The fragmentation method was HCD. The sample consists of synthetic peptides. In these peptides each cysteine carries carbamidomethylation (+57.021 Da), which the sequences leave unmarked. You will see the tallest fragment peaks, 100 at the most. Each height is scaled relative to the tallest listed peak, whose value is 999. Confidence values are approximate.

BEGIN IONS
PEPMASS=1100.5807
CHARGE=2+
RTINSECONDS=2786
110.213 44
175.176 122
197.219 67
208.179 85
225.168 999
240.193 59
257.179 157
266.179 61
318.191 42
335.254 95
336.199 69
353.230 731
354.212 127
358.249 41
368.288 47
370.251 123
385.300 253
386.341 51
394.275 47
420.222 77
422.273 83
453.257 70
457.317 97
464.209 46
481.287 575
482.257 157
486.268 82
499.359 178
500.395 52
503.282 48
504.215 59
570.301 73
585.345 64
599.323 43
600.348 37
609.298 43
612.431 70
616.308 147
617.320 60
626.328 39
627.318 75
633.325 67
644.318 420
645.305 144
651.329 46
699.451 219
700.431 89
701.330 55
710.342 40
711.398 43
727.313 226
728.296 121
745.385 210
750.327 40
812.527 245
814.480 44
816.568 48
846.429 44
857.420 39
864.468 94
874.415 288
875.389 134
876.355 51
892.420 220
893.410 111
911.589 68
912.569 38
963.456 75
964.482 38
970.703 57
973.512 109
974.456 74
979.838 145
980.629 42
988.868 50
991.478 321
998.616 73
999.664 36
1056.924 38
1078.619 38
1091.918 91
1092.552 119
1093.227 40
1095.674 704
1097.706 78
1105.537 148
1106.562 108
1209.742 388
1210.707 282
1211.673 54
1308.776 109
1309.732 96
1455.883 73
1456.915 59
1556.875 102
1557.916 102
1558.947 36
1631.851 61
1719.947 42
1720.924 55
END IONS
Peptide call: SHQQYTFVNPSVLSLNPIR - probable, 90%
Mods: none; Calculated monoisotopic mass: 2199.1437 Da; Precursor mass error: +1.5 ppm; Explained intensity: 20%; Precursor neutral mass: 2199.147 Da; Residues the ladder does not order: S1-Q4, T6-F7, V12-R19
Marked peaks: y10 1095.674, b8 991.478, b6-H2O 727.313, b7 892.420, b9 1105.537, b11²⁺ 645.305, b7-NH3 875.389, b6-NH3 728.296, y12 1308.776, y14 1556.875, b8-NH3 974.456, y9 998.616, y8 911.589, y15 1719.947, y10-NH3 1078.619